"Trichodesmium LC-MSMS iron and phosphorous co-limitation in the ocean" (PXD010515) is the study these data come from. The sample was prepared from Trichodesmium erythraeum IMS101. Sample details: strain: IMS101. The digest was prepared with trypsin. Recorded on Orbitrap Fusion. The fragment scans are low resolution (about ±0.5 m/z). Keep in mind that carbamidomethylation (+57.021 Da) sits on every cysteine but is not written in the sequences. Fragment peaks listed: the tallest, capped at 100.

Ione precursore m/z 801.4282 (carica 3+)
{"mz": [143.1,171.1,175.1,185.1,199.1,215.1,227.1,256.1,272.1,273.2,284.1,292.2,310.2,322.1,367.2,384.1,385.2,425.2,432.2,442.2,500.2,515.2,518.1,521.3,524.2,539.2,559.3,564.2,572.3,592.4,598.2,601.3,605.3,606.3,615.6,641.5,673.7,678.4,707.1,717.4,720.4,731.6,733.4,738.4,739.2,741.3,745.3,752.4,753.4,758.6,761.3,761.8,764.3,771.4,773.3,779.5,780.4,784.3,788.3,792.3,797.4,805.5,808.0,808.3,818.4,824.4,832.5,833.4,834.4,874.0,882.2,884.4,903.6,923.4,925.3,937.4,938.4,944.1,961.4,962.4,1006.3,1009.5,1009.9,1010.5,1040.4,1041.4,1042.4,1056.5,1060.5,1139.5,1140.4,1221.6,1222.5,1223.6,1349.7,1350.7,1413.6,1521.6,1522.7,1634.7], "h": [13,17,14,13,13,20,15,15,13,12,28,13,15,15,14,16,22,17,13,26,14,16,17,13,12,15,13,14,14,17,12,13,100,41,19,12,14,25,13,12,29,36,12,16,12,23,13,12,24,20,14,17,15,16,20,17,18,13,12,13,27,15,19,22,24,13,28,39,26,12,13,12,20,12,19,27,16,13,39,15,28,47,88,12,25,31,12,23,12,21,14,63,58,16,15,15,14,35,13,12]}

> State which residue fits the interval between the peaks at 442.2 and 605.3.
A residue mass of 163.1, that of tyrosine (Y), matches the observed gap of 163.1.

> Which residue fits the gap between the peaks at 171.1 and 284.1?
The match is leucine or isoleucine (L/I): gap 113.0, residue mass 113.1.

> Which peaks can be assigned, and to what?
605.3 = y5 | 1009.9 = y18++ | 1221.6 = y10 | 1222.5 = y10 isotope | 606.3 = y5 isotope | 961.4 = y8 | 833.4 = y7 | 1521.6 = y13 | 720.4 = y6 | 284.1 = b3 | 442.2 = y4 | 834.4 = y7 isotope | 818.4 = y14++ | 385.2 = b4 | 425.2 = y4-NH3 | 171.1 = b2 | 1350.7 = y11 isotope | 962.4 = y8 isotope | 256.1 = a3 | 1349.7 = y11 | 539.2 = b6 | 367.2 = b4-H2O | 175.1 = y1 | 761.3 = y13++ | 521.3 = b6-H2O | 1522.7 = y13 isotope | 882.2 = y15++ | 143.1 = a2 | 1634.7 = y14 | 1060.5 = y19++

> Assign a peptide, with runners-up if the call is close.
1. GLLTPGTQLGDKPYQIDYPLGR: high, 99%

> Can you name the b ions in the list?
b2, b3, b4 and b6.

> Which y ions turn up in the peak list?
y1, y4, y5, y6, y7, y8, y10, y11, y13, y14, y15, y18 and y19.

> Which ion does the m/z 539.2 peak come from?
m/z 539.2 corresponds to b6, i.e. the first 6 residues (GLLTPG), charge 1+.

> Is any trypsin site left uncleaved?
None present.